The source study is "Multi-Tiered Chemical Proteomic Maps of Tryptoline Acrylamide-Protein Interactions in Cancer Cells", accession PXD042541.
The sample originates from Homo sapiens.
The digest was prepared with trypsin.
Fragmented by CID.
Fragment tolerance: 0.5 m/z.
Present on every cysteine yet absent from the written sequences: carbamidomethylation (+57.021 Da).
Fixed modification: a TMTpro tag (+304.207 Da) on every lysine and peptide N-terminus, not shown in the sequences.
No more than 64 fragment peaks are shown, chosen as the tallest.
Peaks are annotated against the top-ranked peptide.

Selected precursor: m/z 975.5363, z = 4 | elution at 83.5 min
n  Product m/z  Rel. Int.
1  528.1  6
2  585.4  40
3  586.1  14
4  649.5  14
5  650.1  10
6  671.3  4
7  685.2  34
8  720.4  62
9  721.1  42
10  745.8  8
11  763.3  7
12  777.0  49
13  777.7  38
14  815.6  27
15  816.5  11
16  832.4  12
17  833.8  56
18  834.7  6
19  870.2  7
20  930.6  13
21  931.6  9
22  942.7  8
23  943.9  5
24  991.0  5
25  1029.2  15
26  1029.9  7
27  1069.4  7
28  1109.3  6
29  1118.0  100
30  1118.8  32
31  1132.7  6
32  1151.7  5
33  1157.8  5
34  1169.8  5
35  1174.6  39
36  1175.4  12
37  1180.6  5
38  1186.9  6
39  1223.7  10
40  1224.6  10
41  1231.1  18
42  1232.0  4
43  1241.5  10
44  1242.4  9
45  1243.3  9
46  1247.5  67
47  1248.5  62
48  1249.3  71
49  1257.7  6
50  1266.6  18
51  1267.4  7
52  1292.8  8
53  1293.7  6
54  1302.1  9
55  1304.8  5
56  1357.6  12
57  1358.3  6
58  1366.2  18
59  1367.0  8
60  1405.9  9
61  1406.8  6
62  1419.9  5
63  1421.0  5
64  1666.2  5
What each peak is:
  528.1 b4++
  585.4 b5++
  649.5 b6++
  685.2 b7++
  720.4 b8++
  777.0 b9++
  815.6 y8 or y15-H2O++
  832.4 b15+++
  833.8 b10++
  930.6 y9
  931.6 y9 13C
  1029.2 b20+++
  1069.4 y17++
  1118.0 y18++
  1132.7 y11
  1151.7 b5-H2O
  1169.8 b5
  1174.6 y19++ or b14-H2O++
  1231.1 y20++
  1247.5 b15++
  1266.6 y21++
  1292.8 y12 or y22-H2O++
  1302.1 y22++
  1366.2 y23++
  1405.9 y13
  1406.8 y13 13C
  1666.2 b10
Possible peptides:
#1 KTSEDQAAILPGKLELCSDDQGSLSPAR (near certain, 99%)
Theoretical neutral mass: 3898.0928 Da
Explained intensity: 58%
Bond coverage: 12 of 27
From protein: Nuclear factor of activated T-cells, cytoplasmic 3 (NFATC3, Q12968)
Location: 342-369